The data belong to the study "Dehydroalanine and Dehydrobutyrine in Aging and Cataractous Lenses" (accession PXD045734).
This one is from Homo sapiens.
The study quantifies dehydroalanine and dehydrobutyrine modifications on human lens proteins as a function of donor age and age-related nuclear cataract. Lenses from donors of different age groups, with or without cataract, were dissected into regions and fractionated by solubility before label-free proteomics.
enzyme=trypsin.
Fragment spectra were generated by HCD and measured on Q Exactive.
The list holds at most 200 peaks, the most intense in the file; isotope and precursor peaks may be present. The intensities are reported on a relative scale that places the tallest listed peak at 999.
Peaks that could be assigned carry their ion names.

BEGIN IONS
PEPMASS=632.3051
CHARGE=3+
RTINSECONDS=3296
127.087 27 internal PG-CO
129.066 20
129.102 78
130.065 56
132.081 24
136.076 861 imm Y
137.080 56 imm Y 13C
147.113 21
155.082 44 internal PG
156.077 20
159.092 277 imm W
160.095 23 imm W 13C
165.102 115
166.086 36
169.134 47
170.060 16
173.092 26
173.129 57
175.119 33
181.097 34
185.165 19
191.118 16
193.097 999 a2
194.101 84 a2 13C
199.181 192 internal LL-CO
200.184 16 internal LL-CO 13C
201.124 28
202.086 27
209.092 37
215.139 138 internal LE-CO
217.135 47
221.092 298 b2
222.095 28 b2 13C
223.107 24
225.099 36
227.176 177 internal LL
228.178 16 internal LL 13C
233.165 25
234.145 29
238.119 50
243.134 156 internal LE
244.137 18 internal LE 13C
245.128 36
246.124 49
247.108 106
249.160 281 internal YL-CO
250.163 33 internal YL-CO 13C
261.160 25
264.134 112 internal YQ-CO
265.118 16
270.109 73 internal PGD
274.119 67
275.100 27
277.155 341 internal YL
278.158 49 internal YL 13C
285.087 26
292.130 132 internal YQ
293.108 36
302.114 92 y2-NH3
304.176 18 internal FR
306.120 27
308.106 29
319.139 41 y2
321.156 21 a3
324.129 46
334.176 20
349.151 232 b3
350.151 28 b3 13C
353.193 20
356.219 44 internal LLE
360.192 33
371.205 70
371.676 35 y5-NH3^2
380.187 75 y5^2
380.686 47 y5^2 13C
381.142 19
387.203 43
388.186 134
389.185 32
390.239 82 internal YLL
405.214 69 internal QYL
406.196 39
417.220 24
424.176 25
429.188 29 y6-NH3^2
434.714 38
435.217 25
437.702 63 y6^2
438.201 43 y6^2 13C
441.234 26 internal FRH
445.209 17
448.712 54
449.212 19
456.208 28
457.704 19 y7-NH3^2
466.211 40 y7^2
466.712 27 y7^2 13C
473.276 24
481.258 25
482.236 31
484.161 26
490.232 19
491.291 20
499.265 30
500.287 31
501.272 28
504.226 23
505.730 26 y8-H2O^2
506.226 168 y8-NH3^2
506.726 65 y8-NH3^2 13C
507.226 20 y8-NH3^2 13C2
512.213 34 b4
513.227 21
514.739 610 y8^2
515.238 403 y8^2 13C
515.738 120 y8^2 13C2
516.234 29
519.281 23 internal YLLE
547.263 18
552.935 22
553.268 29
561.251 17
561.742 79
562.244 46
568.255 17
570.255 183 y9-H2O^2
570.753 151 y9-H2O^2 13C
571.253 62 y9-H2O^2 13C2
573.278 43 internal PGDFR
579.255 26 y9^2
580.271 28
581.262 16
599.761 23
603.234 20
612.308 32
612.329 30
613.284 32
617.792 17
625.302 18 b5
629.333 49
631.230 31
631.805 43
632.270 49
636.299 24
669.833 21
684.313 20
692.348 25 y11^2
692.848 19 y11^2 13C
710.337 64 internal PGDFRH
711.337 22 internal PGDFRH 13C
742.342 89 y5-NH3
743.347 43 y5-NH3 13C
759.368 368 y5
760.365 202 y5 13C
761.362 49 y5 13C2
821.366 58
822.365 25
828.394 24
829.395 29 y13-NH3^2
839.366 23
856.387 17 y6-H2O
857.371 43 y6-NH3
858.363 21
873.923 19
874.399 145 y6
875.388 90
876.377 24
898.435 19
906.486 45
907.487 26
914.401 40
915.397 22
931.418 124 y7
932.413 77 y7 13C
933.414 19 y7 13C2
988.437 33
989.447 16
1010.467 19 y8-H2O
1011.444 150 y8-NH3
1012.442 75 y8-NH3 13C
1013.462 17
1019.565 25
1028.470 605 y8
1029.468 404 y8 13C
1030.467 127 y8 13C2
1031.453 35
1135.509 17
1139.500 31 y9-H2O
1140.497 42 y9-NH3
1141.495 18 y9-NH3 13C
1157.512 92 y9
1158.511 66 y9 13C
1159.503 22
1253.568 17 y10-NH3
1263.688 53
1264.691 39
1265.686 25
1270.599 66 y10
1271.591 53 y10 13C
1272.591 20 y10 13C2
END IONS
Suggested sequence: GYQYLLEPGDFRHWN
How sure: 99%
Modifications: none
Molecular formula: C89H119N23O24
Error: +7.2 ppm
Explained intensity: 74%
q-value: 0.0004
Source protein: Beta-crystallin B1 (CRYBB1, P53674)
Position in protein: 203-217
Protein's organism: Homo sapiens
Neutral mass: 1893.893 Da
Cleavage: one end was not made by the enzyme
Order not shown by the fragments: G1-Y2, F11-H13, W14-N15